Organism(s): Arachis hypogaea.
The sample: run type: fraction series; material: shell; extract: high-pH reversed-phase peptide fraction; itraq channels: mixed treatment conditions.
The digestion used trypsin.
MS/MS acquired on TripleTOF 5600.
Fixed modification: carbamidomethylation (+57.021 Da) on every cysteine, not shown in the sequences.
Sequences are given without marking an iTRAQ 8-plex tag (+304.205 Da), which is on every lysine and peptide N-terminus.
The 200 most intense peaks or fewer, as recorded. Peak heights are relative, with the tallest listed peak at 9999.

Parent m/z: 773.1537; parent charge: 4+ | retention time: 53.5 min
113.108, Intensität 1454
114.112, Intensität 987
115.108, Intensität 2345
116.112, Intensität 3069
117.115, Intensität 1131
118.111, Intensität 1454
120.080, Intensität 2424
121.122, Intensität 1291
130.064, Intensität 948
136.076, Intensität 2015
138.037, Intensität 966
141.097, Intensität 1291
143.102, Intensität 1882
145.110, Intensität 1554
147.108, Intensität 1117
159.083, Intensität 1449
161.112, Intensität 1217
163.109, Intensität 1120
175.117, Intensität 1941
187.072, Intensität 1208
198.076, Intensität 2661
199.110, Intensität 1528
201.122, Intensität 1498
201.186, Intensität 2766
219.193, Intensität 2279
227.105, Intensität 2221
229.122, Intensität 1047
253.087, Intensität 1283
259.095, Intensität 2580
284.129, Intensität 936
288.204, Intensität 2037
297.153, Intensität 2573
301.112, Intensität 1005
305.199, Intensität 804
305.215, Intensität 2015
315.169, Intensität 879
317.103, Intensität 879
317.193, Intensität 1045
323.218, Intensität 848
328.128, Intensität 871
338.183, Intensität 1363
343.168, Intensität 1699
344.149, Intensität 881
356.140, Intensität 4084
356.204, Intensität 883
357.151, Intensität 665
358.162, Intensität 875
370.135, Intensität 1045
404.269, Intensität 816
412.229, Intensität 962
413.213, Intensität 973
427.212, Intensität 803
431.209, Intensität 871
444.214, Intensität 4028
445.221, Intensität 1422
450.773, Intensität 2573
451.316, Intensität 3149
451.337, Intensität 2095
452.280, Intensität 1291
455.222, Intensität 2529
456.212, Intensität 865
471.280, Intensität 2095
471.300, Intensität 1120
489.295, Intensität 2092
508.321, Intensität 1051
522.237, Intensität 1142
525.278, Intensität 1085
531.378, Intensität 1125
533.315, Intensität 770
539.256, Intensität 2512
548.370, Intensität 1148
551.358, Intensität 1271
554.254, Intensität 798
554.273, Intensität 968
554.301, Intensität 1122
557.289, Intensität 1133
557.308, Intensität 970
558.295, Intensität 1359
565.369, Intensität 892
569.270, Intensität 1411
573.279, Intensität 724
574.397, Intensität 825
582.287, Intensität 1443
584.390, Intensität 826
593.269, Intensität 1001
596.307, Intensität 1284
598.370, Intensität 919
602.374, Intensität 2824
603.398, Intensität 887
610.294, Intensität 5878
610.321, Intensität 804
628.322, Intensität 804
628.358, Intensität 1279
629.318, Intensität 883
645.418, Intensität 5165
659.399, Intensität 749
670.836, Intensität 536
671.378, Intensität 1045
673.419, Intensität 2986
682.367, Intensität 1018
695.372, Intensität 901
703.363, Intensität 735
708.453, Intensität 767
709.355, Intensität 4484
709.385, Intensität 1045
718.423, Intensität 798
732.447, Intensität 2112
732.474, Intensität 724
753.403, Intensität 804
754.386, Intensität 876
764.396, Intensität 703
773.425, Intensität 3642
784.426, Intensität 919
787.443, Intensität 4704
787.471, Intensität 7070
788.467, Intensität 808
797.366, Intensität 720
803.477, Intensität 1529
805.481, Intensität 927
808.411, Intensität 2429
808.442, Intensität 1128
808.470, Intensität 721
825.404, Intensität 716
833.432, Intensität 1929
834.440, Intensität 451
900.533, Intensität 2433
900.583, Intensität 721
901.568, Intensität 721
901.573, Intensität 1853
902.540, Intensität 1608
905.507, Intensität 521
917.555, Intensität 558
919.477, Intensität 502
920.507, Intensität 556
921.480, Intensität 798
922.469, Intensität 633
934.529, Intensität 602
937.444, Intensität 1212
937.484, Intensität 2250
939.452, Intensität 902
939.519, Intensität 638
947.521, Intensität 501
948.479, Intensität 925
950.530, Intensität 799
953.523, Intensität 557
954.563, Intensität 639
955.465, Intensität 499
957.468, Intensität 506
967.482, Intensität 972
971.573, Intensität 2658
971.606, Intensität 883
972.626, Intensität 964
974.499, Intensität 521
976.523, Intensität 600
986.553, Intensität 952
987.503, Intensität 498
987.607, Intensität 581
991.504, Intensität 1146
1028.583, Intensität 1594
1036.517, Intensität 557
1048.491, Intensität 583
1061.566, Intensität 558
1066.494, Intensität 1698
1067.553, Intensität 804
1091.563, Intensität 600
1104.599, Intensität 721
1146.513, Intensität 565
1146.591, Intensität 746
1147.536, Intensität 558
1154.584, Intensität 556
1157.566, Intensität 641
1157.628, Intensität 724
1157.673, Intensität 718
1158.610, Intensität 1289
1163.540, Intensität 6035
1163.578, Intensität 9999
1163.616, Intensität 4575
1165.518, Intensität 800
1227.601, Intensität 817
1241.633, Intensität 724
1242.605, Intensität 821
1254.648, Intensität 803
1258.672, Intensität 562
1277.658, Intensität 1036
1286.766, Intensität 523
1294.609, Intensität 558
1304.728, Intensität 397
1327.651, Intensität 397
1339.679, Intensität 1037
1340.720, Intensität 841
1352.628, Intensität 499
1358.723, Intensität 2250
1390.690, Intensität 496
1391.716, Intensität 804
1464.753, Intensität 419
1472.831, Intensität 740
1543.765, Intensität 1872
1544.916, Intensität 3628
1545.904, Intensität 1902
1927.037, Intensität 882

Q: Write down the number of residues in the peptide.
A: The peptide is 26 residues long.

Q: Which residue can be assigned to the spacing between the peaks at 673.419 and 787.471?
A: Delta = 114.052; match: asparagine (N) (residue mass 114.043).

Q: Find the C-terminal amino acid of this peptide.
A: It is arginine (R).

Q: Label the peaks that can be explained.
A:
- 113.11: reporter ion
- 114.11: reporter ion
- 115.11: reporter ion
- 116.11: reporter ion
- 117.12: reporter ion
- 118.11: reporter ion
- 121.12: reporter ion
- 136.08: imm Y
- 175.12: y1
- 301.11: int GEN
- 305.22: intact tag
- 338.18: y2
- 358.16: int EEV
- 471.28: b2-H2O
- 489.30: b2
- 522.24: y4-NH3
- 539.26: y4
- 573.28: y10-H2O^2+
- 574.40: a3
- 582.29: y10^2+
- 593.27: y5-NH3
- 602.37: b3
- 610.29: y5
- 673.42: b4
- 709.36: y6
- 787.47: b5
- 788.47: b5 isotope
- 808.44: y7
- 900.53: b6
- 919.48: y8-H2O
- 937.48: y8
- 954.56: b7-NH3
- 971.57: b7
- 1028.58: b8
- 1048.49: y9-H2O
- 1157.63: b9
- 1163.58: y10
- 1254.65: b10-NH3
- 1340.72: b11-H2O
- 1358.72: b11
- 1390.69: y12
- 1927.04: b16

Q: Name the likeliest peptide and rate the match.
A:
1. PSIANLAGENSIIDNLPEEVVANSYR (firm)